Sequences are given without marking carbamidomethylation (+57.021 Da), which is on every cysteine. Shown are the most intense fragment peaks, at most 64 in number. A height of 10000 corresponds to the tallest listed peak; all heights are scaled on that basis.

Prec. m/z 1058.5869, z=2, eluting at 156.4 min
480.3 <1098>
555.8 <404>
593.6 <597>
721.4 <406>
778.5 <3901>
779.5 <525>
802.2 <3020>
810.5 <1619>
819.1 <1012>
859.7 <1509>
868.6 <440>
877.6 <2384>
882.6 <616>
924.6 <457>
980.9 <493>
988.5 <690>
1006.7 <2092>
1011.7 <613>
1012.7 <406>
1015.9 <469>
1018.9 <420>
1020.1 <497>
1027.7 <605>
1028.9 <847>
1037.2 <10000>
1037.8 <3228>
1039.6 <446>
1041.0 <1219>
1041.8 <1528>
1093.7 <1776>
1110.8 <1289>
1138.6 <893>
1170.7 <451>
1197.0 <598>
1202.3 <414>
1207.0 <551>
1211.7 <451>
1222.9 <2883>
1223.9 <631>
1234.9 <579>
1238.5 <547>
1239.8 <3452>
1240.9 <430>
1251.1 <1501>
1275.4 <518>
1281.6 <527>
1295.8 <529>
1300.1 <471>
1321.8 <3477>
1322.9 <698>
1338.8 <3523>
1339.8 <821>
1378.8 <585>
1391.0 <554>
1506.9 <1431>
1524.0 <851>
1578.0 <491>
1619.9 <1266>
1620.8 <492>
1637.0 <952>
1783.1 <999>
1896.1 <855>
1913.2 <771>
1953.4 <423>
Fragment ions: y_4 (480.3), y_5 (593.6), y_6 (721.4), y_7 (778.5), y_8 (877.6), y_9 (1006.7), y_12 (1391.0), y_14^2 (802.2), y_15^2 (859.7), b_7 (882.6), b_8 (1011.7), b_9 (1110.8), b_10 (1239.8), b_11 (1338.8), b_13 (1524.0), b_14 (1637.0), b_14^2 (819.1), b_16 (1913.2), b_9-17 (1093.7), b_10-17 (1222.9), b_11-17 (1321.8), b_12-17 (1378.8), b_13-17 (1506.9), b_14-17 (1619.9), b_15-17 (1783.1), b_16-17 (1896.1), a_10 (1211.7), y_7 M+1 (779.5), b_8 M+1 (1012.7), b_10-17 M+1 (1223.9), b_10 M+1 (1240.9), b_11-17 M+1 (1322.9), b_11 M+1 (1339.8), b_14-17 M+1 (1620.8)
Possible sequences:
* (carb)-IIEDLVREVEVGQLYLGK: probable
Modified residues: carbamylation on the N-terminus
Chemical formula: C95H158N24O30
Monoisotopic mass: 2115.1576 Da
Explained intensity: 59%
Bonds covered: 12 of 17
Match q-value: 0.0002
Protein: Polyribonucleotide nucleotidyltransferase (pnp, P50849)
Position in protein: 612-629
Species: Bacillus subtilis
Stretches of unproven order: I1-E3, L5-V6, Y15-L16, G17-K18

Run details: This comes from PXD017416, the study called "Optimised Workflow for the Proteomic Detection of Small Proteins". The sample was sourced from Bacillus subtilis subsp. subtilis str. 168. The sample: strain: 168 trp+; material: cells; extract: Lys-C digest; method: LTQ Orbitrap Elite, CID. Fragmentation mode: CID. Fragments were measured at unit resolution, so match them within 0.5 m/z.